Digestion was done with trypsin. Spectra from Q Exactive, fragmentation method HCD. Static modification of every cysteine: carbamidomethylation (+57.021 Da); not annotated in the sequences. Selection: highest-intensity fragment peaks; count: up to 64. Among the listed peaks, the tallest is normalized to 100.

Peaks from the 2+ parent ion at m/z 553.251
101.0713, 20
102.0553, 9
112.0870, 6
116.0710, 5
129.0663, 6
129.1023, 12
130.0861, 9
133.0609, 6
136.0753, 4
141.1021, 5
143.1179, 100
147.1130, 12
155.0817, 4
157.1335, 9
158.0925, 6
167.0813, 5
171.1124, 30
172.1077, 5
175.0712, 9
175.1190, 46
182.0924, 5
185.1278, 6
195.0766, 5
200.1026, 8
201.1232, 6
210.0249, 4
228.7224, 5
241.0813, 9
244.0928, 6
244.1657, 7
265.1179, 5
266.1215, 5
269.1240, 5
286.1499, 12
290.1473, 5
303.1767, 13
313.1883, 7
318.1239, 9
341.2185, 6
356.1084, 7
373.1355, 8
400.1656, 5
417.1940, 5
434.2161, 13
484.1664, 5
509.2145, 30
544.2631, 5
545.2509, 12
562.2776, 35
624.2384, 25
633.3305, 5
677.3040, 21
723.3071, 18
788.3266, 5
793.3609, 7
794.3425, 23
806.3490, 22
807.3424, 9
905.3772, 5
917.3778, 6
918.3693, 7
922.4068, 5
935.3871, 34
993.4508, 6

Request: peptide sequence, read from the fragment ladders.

The neutral mass is 1104.487 Da for the 2+ precursor at m/z 553.251.

From a start of water plus a proton (19.018), the y ions read from the C-terminal end:
y1 175.1190: +156.1012 = R
y2 303.1767: +128.0577 = Q
y3 434.2161: +131.0394 = M
y4 562.2776: +128.0615 = Q
y5 677.3040: +115.0264 = D
y6 806.3490: +129.0450 = E
y7 935.3871: +129.0381 = E
The whole peptide (MH+) lies 170.11 above the last y ion, matching a mass that would fit A + V, or G + L/I

Reading, N- to C-terminus: {170.11}EEDQMQR (unresolved stretches are given as masses).

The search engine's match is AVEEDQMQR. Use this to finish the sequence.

170.11: AV, 170.106 by calculation
The peptide's calculated mass is 1104.487 Da.

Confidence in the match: confident
Identified fragments: 101.07 Q immonium; 102.06 E immonium; 112.09 R-17 immonium; 143.12 a2; 158.09 y1-17; 171.11 b2; 175.12 y1; 244.09 DQ internal; 286.15 y2-17; 303.18 y2; 373.14 EDQ internal; 417.19 y3-17; 434.22 y3; 509.21 y8-17^2; 544.26 y4-18; 545.25 y4-17; 562.28 y4; 677.30 y5; 788.33 y6-18; 806.35 y6; 917.38 y7-18; 918.37 y7-17; 935.39 y7